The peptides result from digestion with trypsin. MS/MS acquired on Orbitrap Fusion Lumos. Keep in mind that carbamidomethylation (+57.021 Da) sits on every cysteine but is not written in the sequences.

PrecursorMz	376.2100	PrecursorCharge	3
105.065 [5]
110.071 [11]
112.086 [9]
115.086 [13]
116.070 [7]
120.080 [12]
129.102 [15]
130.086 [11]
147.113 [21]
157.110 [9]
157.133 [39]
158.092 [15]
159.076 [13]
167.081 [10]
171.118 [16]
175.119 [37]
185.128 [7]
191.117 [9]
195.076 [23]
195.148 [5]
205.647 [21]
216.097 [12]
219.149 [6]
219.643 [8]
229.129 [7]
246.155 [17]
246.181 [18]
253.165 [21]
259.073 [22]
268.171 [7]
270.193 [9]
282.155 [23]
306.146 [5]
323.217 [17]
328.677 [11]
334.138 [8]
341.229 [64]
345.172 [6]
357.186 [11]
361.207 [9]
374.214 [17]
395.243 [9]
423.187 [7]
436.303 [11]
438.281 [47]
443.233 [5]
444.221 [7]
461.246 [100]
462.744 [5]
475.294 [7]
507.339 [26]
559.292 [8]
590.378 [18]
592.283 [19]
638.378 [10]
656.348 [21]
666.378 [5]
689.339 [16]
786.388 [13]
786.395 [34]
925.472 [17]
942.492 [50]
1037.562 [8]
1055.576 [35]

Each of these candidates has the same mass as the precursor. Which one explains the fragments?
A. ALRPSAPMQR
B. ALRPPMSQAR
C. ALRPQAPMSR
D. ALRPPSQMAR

Which one? B, ALRPPMSQAR.

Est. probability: 99%
Ion assignments: 112.086 imm R-NH3 | 157.133 a2 | 158.092 y1-NH3 | 171.118 b3 2+ | 175.119 y1 | 185.128 b2 | 216.097 internal SQ | 219.643 b4 2+ | 229.129 y2-NH3 | 246.155 y2 | 268.171 b5 2+ | 270.193 internal LR | 323.217 b3-H2O | 341.229 b3 | 345.172 y6 2+ | 357.186 y3-NH3 | 374.214 y3 | 438.281 b4 | 443.233 y4-H2O | 444.221 y4-NH3 | 461.246 y4 | 462.744 y8-H2O 2+ | 592.283 y5 | 638.378 a6 | 666.378 b6 | 689.339 y6 | 786.395 y7 | 925.472 y8-NH3 | 942.492 y8 | 1037.562 y9-H2O | 1055.576 y9